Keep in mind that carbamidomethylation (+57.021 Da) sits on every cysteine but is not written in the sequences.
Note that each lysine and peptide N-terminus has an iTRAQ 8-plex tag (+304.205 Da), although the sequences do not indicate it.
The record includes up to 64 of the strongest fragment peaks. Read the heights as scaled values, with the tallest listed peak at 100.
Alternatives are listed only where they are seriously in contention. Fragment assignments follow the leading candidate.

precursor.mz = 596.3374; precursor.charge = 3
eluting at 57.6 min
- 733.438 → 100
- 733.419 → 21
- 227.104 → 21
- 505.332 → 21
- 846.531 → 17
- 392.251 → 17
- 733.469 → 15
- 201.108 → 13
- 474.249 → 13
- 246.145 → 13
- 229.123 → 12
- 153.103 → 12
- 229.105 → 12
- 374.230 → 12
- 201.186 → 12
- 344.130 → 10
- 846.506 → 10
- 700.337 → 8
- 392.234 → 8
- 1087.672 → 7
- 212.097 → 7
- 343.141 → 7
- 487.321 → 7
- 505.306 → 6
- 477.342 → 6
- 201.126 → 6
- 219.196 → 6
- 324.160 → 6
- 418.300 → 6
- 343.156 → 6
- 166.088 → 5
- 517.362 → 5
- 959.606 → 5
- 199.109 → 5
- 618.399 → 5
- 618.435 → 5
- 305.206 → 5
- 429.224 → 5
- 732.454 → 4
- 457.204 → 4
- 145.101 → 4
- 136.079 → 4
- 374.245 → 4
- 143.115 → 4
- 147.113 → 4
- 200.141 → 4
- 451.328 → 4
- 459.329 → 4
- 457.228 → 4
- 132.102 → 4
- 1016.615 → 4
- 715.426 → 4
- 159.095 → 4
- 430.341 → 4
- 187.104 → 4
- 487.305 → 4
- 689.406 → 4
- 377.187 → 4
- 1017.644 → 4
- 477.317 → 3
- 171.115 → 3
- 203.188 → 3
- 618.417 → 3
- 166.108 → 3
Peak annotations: y1 +I 132.102 | y2 +N 246.145 | y3 +M 377.187 | y6 +PEP 700.337 | b1 +S 392.251 | b2 +L 505.332 | b3 +L 618.417 | b4 +D 733.438 | b5 +I 846.531 | b6 +L 959.606 | b7 +G 1016.615 | b8 +A 1087.672 | b2-H2O 487.321 | b4-H2O 715.426 | a2 477.342 | internal LG 171.115 | internal PE-CO 199.109 | internal PE 227.104
Candidate: SLLDILGAPEPMNI
Match probability: 0.99
Close rivals: -
Monoisotopic mass: 1785.9853 Da | Precursor mass error: +2.8 ppm | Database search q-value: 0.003 | Protein's organism: Arachis hypogaea | Specificity: one end was not made by the enzyme

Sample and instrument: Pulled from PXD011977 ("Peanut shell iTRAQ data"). The sample material stems from Arachis hypogaea. Sample conditions: run type: fraction series; material: shell; extract: high-pH reversed-phase peptide fraction; itraq channels: mixed treatment conditions. Digestion protease: trypsin. MS used: TripleTOF 5600.